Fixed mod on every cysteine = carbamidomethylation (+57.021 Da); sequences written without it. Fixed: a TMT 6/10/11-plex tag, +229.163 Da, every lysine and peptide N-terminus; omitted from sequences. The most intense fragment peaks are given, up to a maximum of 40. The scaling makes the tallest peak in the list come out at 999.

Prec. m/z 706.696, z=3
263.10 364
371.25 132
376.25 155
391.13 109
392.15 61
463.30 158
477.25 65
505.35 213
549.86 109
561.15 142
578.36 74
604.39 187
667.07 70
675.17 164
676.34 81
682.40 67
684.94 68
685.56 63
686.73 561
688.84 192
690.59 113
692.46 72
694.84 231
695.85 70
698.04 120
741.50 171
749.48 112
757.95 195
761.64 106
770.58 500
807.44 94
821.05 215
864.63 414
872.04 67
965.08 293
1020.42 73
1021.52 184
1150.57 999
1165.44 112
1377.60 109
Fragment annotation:
376.25 → y1 +K
505.35 → y2 +E
604.39 → y3 +V
741.50 → y4 +H
371.25 → y4++
477.25 → y6++ +IV
578.36 → y8++ +SD
561.15 → b3 +SEN(+0.98)
675.17 → b4 +N
1165.44 → b9
1377.60 → b11 +IV
757.95 → b12++ +H
807.44 → b13++ +V
872.04 → b14++ +E
770.58 → y12-H2O++
676.34 → b4 isotope
Putative peptide: SEN(+0.98)NSSNSDIVHVEK
ID confidence: 80%
Alternative assignments: SENN(+0.98)SSNSDIVHVEK, probability 10%
Positional isomers that this scan does not fully resolve.
From protein: Bcl-2-like protein 13 (BCL2L13, Q9BXK5)
Protein's organism: Homo sapiens
Neutral mass: 2117.066 Da

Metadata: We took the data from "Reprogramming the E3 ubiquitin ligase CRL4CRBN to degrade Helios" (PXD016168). The specimen is from Homo sapiens. Conditions of this sample: run type: fraction series; strain: Jurkat; material: cells; health: T-cell acute lymphoblastic leukemia cell line; time: 4 hours; tmt channels: vehicle (DMSO) x3, ALV1 1 µM, ALV2 1 µM; fraction: 4. Digestion enzyme: trypsin. The fragmentation method was CID, and the measurements were made on Orbitrap Fusion Lumos. Fragment m/z values are accurate only to about 0.5.